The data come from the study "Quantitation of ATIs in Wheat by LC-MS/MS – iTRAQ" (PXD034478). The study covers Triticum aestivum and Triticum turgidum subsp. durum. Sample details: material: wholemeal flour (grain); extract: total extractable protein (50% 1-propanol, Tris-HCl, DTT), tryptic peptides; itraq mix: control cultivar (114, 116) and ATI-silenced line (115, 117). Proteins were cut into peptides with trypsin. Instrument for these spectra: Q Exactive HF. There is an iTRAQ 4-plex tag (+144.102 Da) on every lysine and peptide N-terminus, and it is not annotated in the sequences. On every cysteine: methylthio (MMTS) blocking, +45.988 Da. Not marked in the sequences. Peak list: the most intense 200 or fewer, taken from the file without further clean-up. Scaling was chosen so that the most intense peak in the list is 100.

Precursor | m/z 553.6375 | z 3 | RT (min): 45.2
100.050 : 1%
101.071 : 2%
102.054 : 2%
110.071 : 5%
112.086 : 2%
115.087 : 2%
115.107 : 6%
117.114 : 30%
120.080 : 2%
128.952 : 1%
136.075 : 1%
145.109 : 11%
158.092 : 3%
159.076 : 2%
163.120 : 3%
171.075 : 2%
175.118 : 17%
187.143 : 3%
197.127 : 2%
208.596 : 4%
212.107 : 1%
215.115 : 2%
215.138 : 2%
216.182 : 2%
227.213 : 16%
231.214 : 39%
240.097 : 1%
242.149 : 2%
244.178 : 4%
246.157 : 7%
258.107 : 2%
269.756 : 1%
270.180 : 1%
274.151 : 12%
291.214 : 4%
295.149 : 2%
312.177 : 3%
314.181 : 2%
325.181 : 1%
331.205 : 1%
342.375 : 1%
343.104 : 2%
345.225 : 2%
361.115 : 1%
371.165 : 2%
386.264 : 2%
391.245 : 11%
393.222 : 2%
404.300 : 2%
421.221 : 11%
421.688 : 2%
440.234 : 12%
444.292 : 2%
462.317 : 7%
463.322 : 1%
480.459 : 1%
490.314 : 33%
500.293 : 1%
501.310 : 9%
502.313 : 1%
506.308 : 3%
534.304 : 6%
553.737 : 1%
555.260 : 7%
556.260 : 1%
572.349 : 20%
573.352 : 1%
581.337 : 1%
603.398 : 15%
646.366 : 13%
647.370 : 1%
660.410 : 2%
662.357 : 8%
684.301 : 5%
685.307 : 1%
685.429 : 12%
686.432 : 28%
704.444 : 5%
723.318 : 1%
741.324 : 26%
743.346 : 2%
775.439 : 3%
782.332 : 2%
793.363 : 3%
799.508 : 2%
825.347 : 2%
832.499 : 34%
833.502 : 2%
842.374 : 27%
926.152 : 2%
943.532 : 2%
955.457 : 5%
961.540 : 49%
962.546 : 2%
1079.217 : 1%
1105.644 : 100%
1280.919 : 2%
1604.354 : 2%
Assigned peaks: 175.118 y1, 312.177 y2, 440.234 y3, 555.260 y4, 684.301 y5, 741.324 y6, 371.165 y6(2+), 842.374 y7, 421.688 y7(2+), 955.457 y8, 244.178 b1, 391.245 b2, 490.314 b3, 603.398 b4, 704.444 b5, 158.092 y1-NH3, 295.149 y2-NH3, 212.107 y3-NH3(2+), 723.318 y6-H2O, 825.347 y7-NH3, 686.432 b5-H2O, 216.182 a1, 462.317 a3, 101.071 imm. Q, 102.054 imm. E, 110.071 imm. H, 112.086 imm. R-NH3, 120.080 imm. F, 145.109 intact tag, 115.107 reporter, 117.114 reporter, 463.322 a3 13C, 556.260 y4 13C, 685.307 y5 13C
Putative peptide: VFVLTLTGEDQHR (99%)
PTMs: only the fixed ones
Chemical formula: C71[13C]3H119N20[15N]O22
Calculated monoisotopic mass: 1657.8910 Da
Precursor mass error: -0.2 ppm
Intensity explained: 39%
Bonds covered: 12 of 12
Residues the ladder does not order: none
Likely interfering peptide: EFIAGIVGR (2+), giving 331.205 y3, 421.221 b2, 444.292 y4, 501.310 y5, 534.304 b3, 572.349 y6, 662.357 b5, 685.429 y7, 832.499 y8